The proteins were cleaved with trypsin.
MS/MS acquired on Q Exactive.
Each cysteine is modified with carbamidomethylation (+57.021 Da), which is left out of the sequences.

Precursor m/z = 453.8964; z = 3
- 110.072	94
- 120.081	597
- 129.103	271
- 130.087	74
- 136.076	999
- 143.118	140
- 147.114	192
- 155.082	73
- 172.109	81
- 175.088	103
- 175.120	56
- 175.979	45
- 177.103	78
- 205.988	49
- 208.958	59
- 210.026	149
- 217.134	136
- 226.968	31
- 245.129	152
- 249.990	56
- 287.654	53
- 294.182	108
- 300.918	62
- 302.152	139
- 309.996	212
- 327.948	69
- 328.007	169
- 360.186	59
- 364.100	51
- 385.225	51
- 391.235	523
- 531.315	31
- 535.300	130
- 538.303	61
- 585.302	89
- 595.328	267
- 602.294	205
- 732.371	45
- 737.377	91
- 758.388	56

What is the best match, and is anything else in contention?
DGKPGFYGFPFK
ID confidence: 99%

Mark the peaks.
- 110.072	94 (?)
- 120.081	597 (immonium F)
- 129.103	271 (y1-H2O)
- 130.087	74 (y1-NH3)
- 136.076	999 (immonium Y)
- 143.118	140 (?)
- 147.114	192 (y1)
- 155.082	73 (int(PG))
- 172.109	81 (?)
- 175.088	103 (?)
- 175.120	56 (?)
- 175.979	45 (?)
- 177.103	78 (?)
- 205.988	49 (?)
- 208.958	59 (?)
- 210.026	149 (?)
- 217.134	136 (int(FP-CO))
- 226.968	31 (?)
- 245.129	152 (int(FP))
- 249.990	56 (?)
- 287.654	53 (?)
- 294.182	108 (y2)
- 300.918	62 (?)
- 302.152	139 (int(PGF))
- 309.996	212 (?)
- 327.948	69 (?)
- 328.007	169 (?)
- 360.186	59 (?)
- 364.100	51 (?)
- 385.225	51 (?)
- 391.235	523 (y3)
- 531.315	31 (?)
- 535.300	130 (?)
- 538.303	61 (y4)
- 585.302	89 (?)
- 595.328	267 (y5)
- 602.294	205 (b6)
- 732.371	45 (?)
- 737.377	91 (?)
- 758.388	56 (y6)